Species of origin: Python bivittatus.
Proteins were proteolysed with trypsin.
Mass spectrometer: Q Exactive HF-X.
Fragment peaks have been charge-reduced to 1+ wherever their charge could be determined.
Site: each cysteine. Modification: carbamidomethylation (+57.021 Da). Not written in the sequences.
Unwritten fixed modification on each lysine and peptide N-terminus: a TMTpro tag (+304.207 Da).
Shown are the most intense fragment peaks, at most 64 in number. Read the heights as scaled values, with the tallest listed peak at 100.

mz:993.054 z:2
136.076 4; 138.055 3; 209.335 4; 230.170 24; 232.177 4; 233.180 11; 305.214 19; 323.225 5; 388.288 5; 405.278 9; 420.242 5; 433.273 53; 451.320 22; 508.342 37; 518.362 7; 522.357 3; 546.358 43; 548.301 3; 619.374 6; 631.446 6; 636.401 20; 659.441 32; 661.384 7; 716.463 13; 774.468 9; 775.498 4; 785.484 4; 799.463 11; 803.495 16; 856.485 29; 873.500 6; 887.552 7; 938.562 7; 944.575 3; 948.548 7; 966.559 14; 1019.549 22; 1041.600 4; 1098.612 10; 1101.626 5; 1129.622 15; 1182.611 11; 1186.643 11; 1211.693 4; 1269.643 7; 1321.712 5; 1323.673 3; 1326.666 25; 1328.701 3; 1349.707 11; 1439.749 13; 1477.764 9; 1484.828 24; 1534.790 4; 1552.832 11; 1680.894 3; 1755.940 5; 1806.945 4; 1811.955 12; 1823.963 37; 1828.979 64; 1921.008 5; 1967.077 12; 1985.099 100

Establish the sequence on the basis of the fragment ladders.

Precursor at m/z 993.054 and 2+, hence neutral mass 1984.093 Da.

The y series is read from the C-terminus and starts from water plus a proton (19.018):
y1 451.320: +432.302 = K(+304.21)
y2 508.342: +57.022 = G
y3 636.401: +128.059 = Q
y4 799.463: +163.062 = Y
y5 856.485: +57.022 = G
y6 1019.549: +163.064 = Y
y7 1182.611: +163.062 = Y
y8 1269.643: +87.032 = S
y9 1326.666: +57.023 = G
y10 1439.749: +113.083 = L/I
y11 1552.832: +113.083 = L/I
From the last y ion to the intact peptide (MH+): 432.27 = Q with the terminal +304.21

The b-ion series, read from the N-terminus, with a start of 1.007 (one proton):
b1 433.273: +432.266 = Q with the terminal +304.21
b2 546.358: +113.085 = L/I
b3 659.441: +113.083 = L/I
b4 716.463: +57.022 = G
b5 803.495: +87.032 = S
b6 966.559: +163.064 = Y
b7 1129.622: +163.063 = Y
b8 1186.643: +57.021 = G
b9 1349.707: +163.064 = Y
b10 1477.764: +128.057 = Q
b11 1534.790: +57.026 = G
From the last b ion to the whole peptide (MH+ - H2O): 432.30 = K(+304.21)

This spectrum was matched to QLLGSYYGYQGK, which has a computed mass of 1984.092 Da. Telling L from I takes more than these masses.

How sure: almost certain, 99%
Annotated peaks: 136.076: immonium Y | 305.214: tag ion | 405.278: a1 | 433.273: b1 | 451.320: y1 | 508.342: y2 | 518.362: a2 | 546.358: b2 | 619.374: y3-NH3 | 631.446: a3 | 636.401: y3 | 659.441: b3 | 716.463: b4 | 775.498: a5 | 785.484: b5-H2O | 799.463: y4 | 803.495: b5 | 856.485: y5 | 938.562: a6 | 948.548: b6-H2O | 966.559: b6 | 1019.549: y6 | 1101.626: a7 | 1129.622: b7 | 1182.611: y7 | 1186.643: b8 | 1269.643: y8 | 1321.712: a9 | 1326.666: y9 | 1349.707: b9 | 1439.749: y10 | 1477.764: b10 | 1534.790: b11 | 1552.832: y11 | 1985.099: precursor